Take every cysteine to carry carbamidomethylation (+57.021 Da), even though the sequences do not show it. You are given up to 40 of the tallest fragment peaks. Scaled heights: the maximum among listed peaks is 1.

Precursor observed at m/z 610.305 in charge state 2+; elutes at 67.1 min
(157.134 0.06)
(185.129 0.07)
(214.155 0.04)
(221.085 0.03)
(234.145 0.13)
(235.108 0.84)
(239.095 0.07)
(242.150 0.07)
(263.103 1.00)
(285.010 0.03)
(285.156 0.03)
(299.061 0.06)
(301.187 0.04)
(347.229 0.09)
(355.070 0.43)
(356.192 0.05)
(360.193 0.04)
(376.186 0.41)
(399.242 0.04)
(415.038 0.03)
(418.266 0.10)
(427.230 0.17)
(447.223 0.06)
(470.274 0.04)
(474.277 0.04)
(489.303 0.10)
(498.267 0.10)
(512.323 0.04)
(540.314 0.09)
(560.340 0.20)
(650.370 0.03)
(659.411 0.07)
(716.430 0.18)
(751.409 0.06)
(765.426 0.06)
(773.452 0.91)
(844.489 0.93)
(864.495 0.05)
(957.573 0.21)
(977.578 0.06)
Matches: unassigned
Precursor neutral mass: 1218.595 Da

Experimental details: The sample was prepared from Mus musculus. Sample details: material: kidney; time: adult; extract: 80S ribosome (monosome) proteins. Enzyme: trypsin. The instrument was Orbitrap Fusion Lumos, and the fragmentation method was HCD.